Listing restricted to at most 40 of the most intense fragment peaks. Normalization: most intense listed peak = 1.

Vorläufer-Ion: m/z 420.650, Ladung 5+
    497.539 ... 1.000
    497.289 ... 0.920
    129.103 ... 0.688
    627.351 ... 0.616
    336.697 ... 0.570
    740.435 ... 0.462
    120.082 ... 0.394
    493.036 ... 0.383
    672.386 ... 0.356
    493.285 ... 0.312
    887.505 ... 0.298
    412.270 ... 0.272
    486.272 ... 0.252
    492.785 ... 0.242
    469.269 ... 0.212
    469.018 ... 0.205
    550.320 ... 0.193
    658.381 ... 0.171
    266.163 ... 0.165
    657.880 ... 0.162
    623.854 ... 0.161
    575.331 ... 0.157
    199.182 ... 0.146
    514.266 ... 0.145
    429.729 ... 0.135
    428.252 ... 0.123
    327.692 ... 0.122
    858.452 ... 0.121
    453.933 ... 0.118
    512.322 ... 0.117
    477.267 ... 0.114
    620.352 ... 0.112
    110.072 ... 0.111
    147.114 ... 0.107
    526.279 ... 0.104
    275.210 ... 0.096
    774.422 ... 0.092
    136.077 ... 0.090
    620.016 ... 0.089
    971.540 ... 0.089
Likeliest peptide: LLRLEDLFKLGEPYHKK - very strong
Formula: C99H159N25O25
Intensity explained: 50%
From protein: Plexin-A4 (PLXNA4, Q9HCM2)
Location: 140-156
Taxon: Homo sapiens
Fragment matches:
ion	m/z
immonium H	110.072
immonium F	120.082
y1-H2O	129.103
immonium Y	136.077
y1	147.114
a2	199.182
y2	275.210
y5++	336.697
y3	412.270
internal KLGE	428.252
y7++	429.729
y11+++	453.933
y8-H2O++	477.267
y8++	486.272
internal LRLE	512.322
internal RLED	514.266
internal PYHK	526.279
y9++	550.320
y4	575.331
y10++	623.854
y5	672.386
b6	740.435
y7	858.452
y8	971.540

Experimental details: This sample is of Homo sapiens origin. Protease: trypsin. The data were collected using HCD fragmentation.